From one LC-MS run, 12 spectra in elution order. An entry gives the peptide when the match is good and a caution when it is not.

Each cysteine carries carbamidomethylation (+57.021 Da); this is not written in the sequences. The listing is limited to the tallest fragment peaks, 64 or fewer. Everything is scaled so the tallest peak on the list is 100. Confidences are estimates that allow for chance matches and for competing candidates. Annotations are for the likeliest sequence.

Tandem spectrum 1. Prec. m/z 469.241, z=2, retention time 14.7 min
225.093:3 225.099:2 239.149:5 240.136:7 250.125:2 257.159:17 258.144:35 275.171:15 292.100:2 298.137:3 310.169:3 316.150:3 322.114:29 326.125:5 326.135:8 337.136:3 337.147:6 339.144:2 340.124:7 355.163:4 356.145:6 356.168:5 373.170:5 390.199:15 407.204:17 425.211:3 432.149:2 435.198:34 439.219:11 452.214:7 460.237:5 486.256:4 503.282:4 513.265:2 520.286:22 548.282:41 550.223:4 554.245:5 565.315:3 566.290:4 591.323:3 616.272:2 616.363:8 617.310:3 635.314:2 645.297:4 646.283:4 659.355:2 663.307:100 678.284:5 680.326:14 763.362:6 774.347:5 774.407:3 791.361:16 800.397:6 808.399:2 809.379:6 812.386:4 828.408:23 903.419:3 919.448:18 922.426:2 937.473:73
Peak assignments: b2 (225.099) | y2-H2O (257.159) | y2-NH3 (258.144) | y2 (275.171) | int SD(-18.01)I (298.137) | b3 (322.114) | y3-NH3 (373.170) | y3 (390.199) | a4 (407.204) | b4 (435.198) | int D(-18.01)IID (439.219) | prec-H2O 2+ (460.237) | y4-NH3 (486.256) | y4 (503.282) | a5 (520.286) | b5 (548.282) | y5 (616.363) | a6 (635.314) | b6-H2O (645.297) | b6 (663.307) | b7-NH3 (774.347) | b7 (791.361) | prec (937.473)
Sequences that fit: {"HSD(-18.01)IIDQK": "75%", "HS(-18.01)DIIDQK": "15%"}
Localization is not certain.

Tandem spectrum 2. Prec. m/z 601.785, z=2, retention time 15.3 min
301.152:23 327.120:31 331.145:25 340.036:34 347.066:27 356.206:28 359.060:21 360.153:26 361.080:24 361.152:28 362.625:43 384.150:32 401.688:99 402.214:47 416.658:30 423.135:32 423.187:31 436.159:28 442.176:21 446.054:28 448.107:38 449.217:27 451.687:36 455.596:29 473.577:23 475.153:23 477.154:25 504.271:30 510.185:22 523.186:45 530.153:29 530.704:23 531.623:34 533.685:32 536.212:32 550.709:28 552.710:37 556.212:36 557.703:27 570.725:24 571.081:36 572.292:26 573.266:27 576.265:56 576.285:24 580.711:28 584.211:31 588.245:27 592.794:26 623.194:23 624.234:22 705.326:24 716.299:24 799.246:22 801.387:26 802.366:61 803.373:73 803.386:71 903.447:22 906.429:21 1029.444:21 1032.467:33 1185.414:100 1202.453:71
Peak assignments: y3-NH3 (360.153) | y7 2+ (401.688) | y5 (576.265) | y6 (705.326) | y7 (802.366) | y9 (1032.467)
Sequences that fit: {"AVETPEQAN(+0.98)SR": "30%", "AVETPEQ(+0.98)ANSR": "25%"}
Localization is not certain.

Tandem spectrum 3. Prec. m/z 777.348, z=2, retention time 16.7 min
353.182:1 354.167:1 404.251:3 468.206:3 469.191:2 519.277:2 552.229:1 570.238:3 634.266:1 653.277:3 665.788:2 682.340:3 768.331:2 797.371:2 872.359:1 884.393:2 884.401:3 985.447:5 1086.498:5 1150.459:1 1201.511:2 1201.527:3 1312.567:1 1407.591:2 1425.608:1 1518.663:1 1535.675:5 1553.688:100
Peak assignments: b3 (353.182) | y3 (404.251) | b4 (468.206) | y4 (519.277) | b5-NH3 (552.229) | b6-NH3 (653.277) | y5 (682.340) | y6 (797.371) | b8 (872.359) | y7 (884.401) | y8 (985.447) | y9 (1086.498) | b10 (1150.459) | y10 (1201.527) | y11 (1312.567) | b12 (1407.591) | prec (1553.688)
Sequences that fit: {"QIE(-18.01)DTTSDYDKEK": "65%", "QIED(-18.01)TTSDYDKEK": "10%"}
Localization is not certain.

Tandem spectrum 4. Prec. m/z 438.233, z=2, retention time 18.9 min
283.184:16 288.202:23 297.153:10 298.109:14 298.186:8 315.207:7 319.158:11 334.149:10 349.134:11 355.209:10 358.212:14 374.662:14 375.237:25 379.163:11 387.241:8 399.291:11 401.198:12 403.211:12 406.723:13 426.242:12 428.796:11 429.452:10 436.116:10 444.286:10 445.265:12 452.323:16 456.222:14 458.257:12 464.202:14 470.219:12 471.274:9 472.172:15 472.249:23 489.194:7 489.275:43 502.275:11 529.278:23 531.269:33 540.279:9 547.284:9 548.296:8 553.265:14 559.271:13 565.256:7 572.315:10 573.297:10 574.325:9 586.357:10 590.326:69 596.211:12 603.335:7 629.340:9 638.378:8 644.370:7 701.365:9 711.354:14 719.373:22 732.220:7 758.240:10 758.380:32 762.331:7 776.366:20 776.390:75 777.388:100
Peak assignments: y2 (288.202) | y3-NH3 (358.212) | y3 (375.237) | y4-H2O (471.274) | y4-NH3 (472.249) | y4 (489.275) | y5-H2O (572.315) | y5-NH3 (573.297) | y5 (590.326) | y6-H2O (701.365) | y6 (719.373) | y7-H2O (758.380) | y7 (776.390)
Sequences that fit: {"VGETNSLR": "99%"}
Cleavage: one end was not made by the enzyme
Residues whose order the peaks leave open: L7-R8

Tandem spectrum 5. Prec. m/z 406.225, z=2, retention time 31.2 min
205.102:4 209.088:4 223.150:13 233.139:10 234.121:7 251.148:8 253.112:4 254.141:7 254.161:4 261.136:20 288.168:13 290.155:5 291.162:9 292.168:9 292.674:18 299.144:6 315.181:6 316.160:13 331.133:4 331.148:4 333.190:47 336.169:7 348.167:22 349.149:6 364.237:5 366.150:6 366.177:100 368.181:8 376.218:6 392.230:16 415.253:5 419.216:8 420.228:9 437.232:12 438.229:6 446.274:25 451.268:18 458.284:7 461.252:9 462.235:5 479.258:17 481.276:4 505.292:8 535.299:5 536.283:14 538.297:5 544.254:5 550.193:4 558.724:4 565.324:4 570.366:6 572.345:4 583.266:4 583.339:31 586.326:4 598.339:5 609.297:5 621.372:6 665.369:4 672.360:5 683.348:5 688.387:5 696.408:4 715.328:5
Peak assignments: int LH (251.148) | y5 2+ (292.168) | y3-H2O (315.181) | y3-NH3 (316.160) | y3 (333.190) | b3-H2O (348.167) | int LHL (364.237) | b3 (366.177) | y4 (446.274) | a4 (451.268) | b4-H2O (461.252) | b4 (479.258) | b5 (536.283) | y5-H2O (565.324) | y5 (583.339) | y6 (696.408)
Sequences that fit: {"DLHLGTR": "98%"}
Cleavage: one end was not made by the enzyme
Residues whose order the peaks leave open: T6-R7

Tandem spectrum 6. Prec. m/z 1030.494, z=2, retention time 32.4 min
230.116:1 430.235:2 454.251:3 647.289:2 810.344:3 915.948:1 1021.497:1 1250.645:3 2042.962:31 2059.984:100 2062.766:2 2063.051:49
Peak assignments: b2 (230.116) | b4 (430.235) | y4 (454.251) | b6 (647.289) | b7 (810.344) | y17 2+ (915.948) | prec-H2O 2+ (1021.497) | y12 (1250.645) | prec (2059.984)
Sequences that fit: {"QTTVGCYPTEGGLIEAHAR": "90%"}
Cleavage: one end was not made by the enzyme
Residues whose order the peaks leave open: Q1-T2, T3-V4, G5-C6, P8-E15, A16-R19

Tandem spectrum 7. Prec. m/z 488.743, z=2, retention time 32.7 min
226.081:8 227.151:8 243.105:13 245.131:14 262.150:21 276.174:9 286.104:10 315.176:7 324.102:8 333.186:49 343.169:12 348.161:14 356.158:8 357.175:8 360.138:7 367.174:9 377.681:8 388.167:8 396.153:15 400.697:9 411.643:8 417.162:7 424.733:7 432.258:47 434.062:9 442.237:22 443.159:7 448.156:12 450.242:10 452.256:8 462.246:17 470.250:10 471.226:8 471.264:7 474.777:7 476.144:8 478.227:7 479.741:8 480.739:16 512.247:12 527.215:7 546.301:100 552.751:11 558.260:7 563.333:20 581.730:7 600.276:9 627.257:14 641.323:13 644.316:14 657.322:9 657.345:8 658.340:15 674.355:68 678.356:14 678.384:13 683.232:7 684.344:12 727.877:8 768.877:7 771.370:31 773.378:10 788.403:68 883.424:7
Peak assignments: y2 (262.150) | b3-NH3 (286.104) | y3-H2O (315.176) | y3 (333.186) | y4 (432.258) | prec-H2O 2+ (479.741) | b5-H2O (527.215) | y5 (546.301) | y6-NH3 (657.322) | y6 (674.355) | y7-NH3 (771.370) | y7 (788.403)
Sequences that fit: {"STNQNVASR": "99%"}
Cleavage: one end was not made by the enzyme
Residues whose order the peaks leave open: S1-T2, S8-R9

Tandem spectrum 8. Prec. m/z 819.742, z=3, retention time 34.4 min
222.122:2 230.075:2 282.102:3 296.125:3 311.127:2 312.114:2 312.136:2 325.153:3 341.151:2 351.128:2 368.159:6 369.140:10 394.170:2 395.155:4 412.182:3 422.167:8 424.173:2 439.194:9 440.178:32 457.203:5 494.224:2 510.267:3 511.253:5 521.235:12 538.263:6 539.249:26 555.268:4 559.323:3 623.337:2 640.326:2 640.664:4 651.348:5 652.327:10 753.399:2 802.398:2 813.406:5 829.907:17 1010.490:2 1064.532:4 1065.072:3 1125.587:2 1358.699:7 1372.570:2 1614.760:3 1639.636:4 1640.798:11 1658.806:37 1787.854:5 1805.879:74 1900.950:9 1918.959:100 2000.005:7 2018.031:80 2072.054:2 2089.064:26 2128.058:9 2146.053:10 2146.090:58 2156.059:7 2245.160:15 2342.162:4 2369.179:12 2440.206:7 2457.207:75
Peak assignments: b3 (312.114) | int N(-17.03)VGA (325.153) | b4-H2O (351.128) | b4 (369.140) | a5 (412.182) | b5-H2O (422.167) | b5 (440.178) | a6 (511.253) | b6-H2O (521.235) | b6 (539.249) | y4 (559.323) | b7 (652.327) | y14 2+ (829.907) | y19-H2O 2+ (1064.532) | y11 (1358.699) | y14-H2O (1640.798) | y14 (1658.806) | y15-H2O (1787.854) | y15 (1805.879) | y16-H2O (1900.950) | y16 (1918.959) | y17-H2O (2000.005) | y17 (2018.031) | y18-NH3 (2072.054) | y18 (2089.064) | y19-H2O (2128.058) | y19 (2146.090) | y20 (2245.160) | y21 (2342.162) | prec (2457.207)
Sequences that fit: {"DN(-17.03)VGAVIFGQDQEIKEGDEVRR": "35%"}

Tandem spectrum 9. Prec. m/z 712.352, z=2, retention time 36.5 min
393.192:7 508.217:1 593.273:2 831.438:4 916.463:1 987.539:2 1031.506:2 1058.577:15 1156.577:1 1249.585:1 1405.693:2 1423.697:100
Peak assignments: y3 (393.192) | y4 (508.217) | y7 (831.438) | y8 (987.539) | b9 (1031.506) | y9 (1058.577) | y10-NH3 (1156.577) | b11 (1249.585) | prec (1423.697)
Sequences that fit: {"SYDARPIIDSMR": "99%"}
Cleavage: one end was not made by the enzyme
Residues whose order the peaks leave open: S1-D3, P6-I8, S10-M11

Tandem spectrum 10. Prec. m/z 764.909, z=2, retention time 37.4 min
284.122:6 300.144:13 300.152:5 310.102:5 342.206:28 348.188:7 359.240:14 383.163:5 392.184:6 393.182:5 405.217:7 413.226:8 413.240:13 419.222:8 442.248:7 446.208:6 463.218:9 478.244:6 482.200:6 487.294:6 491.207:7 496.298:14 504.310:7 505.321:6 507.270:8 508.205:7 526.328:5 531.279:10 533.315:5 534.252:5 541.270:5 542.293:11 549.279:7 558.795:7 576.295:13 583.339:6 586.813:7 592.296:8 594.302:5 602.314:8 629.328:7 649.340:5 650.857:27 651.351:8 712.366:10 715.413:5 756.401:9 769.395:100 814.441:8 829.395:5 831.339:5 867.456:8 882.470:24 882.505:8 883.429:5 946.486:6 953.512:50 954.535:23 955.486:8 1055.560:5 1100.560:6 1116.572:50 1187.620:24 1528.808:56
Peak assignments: int DIA (300.152) | b3 (342.206) | y3 (359.240) | b4 (413.240) | int DIAY (463.218) | y4 (496.298) | y10 2+ (558.795) | b5 (576.295) | y5 (583.339) | y11 2+ (594.302) | b6-H2O (629.328) | y12 2+ (650.857) | y6 (712.366) | prec-NH3 2+ (756.401) | y7 (769.395) | y8 (882.470) | b9 (946.486) | y9 (953.512) | y10 (1116.572) | y11 (1187.620) | prec (1528.808)
Sequences that fit: {"LDIAYALGESHALR": "99%"}
Cleavage: one end was not made by the enzyme
Residues whose order the peaks leave open: L1-D2, A12-R14

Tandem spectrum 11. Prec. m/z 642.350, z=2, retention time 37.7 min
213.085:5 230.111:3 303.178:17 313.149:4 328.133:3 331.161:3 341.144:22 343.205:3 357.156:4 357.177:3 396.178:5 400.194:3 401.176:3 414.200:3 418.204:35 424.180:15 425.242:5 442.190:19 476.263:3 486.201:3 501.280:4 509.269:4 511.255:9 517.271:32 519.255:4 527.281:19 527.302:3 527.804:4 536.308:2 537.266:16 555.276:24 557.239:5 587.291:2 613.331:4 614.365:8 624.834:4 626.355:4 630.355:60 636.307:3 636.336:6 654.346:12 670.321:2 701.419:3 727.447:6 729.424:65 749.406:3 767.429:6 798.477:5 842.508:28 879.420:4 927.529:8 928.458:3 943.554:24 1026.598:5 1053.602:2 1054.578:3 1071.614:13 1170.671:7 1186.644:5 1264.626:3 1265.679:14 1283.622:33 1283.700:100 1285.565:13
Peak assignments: y3 (343.205) | b3 (357.156) | b4 (486.201) | y5 (501.280) | b5 (557.239) | y6 (614.365) | b6 (670.321) | y7 (727.447) | y8 (798.477) | y9 (927.529) | y10 (1026.598) | y11 (1186.644)
Sequences that fit: {"PCVEAILASPAR": "85%"}
Cleavage: one end was not made by the enzyme
Residues whose order the peaks leave open: A8-S9, P10-R12

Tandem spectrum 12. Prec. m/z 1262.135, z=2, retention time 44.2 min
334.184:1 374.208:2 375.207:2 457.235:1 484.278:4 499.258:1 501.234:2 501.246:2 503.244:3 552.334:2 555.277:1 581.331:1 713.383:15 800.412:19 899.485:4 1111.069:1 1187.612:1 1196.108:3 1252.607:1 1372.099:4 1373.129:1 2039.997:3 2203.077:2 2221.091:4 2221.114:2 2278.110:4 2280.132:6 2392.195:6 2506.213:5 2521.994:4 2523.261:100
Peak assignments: y4 (374.208) | b5 (484.278) | y5 (503.244) | b6 (581.331) | y7 (713.383) | y8 (800.412) | y9 (899.485) | b21 2+ (1111.069) | b23 2+ (1196.108) | y19 (2039.997) | b21-H2O (2203.077) | b21 (2221.114) | b22 (2278.110) | y23-H2O (2392.195) | prec (2523.261)
Sequences that fit: {"LEAGLPLYGHDLDETVSPIEAGLN": "90%"}
Cleavage: one end was not made by the enzyme
Residues whose order the peaks leave open: L1-L5, L7-T15, P18-I19

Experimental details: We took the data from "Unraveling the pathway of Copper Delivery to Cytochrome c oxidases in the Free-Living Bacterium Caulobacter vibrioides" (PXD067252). The biological source of the sample is Caulobacter vibrioides NA1000. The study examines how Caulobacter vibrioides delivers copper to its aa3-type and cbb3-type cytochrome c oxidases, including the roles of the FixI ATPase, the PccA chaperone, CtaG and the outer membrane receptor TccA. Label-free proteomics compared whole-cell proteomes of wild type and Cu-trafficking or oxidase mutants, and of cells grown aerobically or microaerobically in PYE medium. Enzymatic digestion was performed using trypsin. Measurements were performed with timsTOF Pro as the instrument.